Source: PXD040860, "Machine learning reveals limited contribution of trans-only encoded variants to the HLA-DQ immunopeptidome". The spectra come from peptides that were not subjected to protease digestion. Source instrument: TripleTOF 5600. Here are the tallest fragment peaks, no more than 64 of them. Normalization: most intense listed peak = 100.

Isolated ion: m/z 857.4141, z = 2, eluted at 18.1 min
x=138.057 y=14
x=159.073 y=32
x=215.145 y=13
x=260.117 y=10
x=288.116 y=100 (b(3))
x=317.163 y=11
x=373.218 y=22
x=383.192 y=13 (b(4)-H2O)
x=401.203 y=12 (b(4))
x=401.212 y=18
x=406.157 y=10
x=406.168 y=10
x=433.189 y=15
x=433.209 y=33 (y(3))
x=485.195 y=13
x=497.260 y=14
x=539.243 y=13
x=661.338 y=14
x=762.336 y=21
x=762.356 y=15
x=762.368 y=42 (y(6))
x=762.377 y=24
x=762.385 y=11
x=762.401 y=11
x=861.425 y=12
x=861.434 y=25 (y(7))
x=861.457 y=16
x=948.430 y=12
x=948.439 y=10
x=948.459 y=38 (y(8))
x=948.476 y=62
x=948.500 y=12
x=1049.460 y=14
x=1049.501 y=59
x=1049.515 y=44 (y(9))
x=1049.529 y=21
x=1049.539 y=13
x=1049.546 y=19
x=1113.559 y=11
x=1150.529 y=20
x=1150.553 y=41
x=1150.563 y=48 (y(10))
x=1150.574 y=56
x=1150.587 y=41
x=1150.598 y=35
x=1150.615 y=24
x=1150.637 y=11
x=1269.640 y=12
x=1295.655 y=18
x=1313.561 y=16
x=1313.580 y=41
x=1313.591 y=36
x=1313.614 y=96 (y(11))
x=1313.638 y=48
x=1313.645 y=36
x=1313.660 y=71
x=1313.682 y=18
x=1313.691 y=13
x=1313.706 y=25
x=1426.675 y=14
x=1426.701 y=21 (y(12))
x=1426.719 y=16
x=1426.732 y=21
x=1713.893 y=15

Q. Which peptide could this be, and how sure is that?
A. TGEIYTTSVTLDREE
Confidence: very strong

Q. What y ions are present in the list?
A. y3, y6, y7, y8, y9, y10, y11 and y12.

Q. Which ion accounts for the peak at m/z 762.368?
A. m/z 762.368 is y(6): the last 6 residues (TLDREE), charge 1+.

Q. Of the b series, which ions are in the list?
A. b3 and b4.

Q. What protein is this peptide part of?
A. Desmoglein-2 (DSG2, Q14126), residues 217 to 231.